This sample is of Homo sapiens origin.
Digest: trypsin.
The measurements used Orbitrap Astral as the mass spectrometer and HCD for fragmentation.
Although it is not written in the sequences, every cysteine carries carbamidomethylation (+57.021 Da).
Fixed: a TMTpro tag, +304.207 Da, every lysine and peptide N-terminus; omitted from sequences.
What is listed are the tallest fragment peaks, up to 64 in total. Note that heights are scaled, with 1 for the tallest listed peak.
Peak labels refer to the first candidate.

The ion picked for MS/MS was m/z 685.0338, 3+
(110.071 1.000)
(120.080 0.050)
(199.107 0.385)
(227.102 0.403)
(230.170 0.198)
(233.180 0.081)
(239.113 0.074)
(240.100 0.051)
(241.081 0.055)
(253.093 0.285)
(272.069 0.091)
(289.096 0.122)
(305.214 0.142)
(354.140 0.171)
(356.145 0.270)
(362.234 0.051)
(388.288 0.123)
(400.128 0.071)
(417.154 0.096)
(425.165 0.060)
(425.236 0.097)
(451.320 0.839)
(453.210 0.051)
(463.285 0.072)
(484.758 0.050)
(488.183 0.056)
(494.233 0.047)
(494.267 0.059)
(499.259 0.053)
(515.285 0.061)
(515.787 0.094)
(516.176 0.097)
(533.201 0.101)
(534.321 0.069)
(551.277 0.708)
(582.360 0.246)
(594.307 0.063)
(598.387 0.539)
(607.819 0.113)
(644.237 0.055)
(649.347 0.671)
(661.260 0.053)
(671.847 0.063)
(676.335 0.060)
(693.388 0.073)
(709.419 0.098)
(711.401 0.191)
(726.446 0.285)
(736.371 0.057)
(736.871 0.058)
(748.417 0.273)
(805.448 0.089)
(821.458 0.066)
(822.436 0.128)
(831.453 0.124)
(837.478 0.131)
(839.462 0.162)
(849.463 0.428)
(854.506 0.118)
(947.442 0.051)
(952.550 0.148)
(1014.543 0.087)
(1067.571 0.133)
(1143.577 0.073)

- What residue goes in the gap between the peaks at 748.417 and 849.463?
  Gap: 101.046 | Match: threonine (T) | Residue mass: 101.048

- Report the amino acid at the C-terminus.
  Lysine (K)

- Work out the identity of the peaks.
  [(451.320, "y_1"), (582.360, "y_2"), (711.401, "y_3"), (839.462, "y_4"), (952.550, "y_5"), (1067.571, "y_6"), (362.234, "b_1"), (463.285, "b_2"), (534.321, "b_3"), (649.347, "b_4"), (748.417, "b_5"), (849.463, "b_6"), (551.277, "b_8²⁺"), (607.819, "b_9²⁺"), (671.847, "b_10²⁺"), (736.371, "b_11²⁺"), (693.388, "y_3-H2O"), (821.458, "y_4-H2O"), (822.436, "y_4-NH3"), (594.307, "y_7-NH3²⁺"), (831.453, "b_6-H2O"), (484.758, "b_7-H2O²⁺"), (239.113, "int TH"), (253.093, "int HD"), (354.140, "int THD"), (453.210, "int DVTH"), (494.233, "int HDLQ"), (110.071, "immonium H"), (305.214, "tag ion"), (736.871, "b_11²⁺ isotope")]

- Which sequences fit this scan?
  #1 GTADVTHDLQEMK - 99%

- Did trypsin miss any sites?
  No, none.

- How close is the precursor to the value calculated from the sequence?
  Computed m/z 685.0342, giving -0.5 ppm error.

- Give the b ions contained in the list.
  b1, b2, b3, b4, b5, b6, b8, b9, b10 and b11.